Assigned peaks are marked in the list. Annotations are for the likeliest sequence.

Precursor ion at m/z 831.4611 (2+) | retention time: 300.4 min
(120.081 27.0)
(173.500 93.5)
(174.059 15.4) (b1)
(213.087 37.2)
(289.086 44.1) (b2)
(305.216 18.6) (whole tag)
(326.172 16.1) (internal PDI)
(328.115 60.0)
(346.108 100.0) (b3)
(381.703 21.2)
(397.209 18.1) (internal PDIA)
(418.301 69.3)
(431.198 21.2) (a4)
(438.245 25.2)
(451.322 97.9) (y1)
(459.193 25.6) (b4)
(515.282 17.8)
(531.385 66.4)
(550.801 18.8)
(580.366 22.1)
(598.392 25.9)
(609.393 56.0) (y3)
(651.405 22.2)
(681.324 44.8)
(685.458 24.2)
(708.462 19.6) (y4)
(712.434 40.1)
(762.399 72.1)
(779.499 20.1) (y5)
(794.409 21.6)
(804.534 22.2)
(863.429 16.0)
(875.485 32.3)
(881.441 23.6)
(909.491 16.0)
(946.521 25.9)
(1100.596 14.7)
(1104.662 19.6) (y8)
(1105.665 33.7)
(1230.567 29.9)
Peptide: (+42.01)-MDGIVPDIAVGTK(+304.21) (confidence 0.99)
Calculated mass: 1660.9030 Da
Precursor error: +2.8 ppm
Share of listed intensity explained: 34%
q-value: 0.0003
Organism: Mus musculus
Likely co-fragmented peptide: (+304.21)-TC(+57.02)DISFSDPDDLLNFK(+304.21) (3+, m/z 832.43): 598.392 -> y2 | 681.324 -> b3 | 712.434 -> y3 | 794.409 -> b4 | 881.441 -> b5 | 1230.567 -> b8

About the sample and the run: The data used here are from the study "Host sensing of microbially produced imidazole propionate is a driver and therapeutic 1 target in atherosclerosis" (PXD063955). Source organism: Mus musculus. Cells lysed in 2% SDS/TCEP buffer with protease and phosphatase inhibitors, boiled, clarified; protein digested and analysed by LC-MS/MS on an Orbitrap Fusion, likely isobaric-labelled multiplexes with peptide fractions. The digest was prepared with trypsin. The instrument in this experiment was Orbitrap Fusion; ions were fragmented by HCD.